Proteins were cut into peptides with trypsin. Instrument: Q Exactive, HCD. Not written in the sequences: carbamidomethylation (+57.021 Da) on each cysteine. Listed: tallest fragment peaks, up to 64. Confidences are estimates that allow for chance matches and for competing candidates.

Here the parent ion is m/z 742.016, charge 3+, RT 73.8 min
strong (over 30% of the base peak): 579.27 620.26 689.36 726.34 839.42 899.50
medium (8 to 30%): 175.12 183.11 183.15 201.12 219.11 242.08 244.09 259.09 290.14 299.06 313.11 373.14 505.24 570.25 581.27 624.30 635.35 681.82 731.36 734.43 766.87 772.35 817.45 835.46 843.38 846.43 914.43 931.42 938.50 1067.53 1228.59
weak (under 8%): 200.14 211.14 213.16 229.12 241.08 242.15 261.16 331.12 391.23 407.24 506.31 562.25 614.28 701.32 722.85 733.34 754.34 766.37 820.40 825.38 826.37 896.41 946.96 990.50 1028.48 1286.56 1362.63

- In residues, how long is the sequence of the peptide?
  19 residues long.

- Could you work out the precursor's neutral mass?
  2223.026 Da. Working: subtract the proton mass 1.00728 from the m/z, then multiply by 3.

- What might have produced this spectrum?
  QVEEQSAAANEEVLFPFCR (secure, 99%)

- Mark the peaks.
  [(175.12, "y1"), (579.27, "y4"), (290.14, "y4^2+"), (726.34, "y5"), (839.42, "y6"), (938.50, "y7"), (1067.53, "y8"), (614.28, "b5"), (772.35, "b7"), (843.38, "b8"), (914.43, "b9"), (1028.48, "b10"), (1286.56, "b12"), (562.25, "y4-NH3"), (754.34, "b7-H2O"), (825.38, "b8-H2O"), (826.37, "b8-NH3"), (896.41, "b9-H2O"), (200.14, "a2"), (201.12, "internal VE-CO"), (213.16, "internal VL"), (229.12, "internal VE"), (241.08, "internal EE-H2O"), (244.09, "internal NE"), (259.09, "internal EE"), (261.16, "internal LF"), (373.14, "internal NEE")]
Likely interfering peptide: GLHVVEVTYDDVPIPNSPFK, charge 3, m/z 742.72; its peaks: y3 391.23, b4 407.24, b5 506.31, b6 635.35, y6 689.36, b7 734.43, y8 899.50, b11 1228.59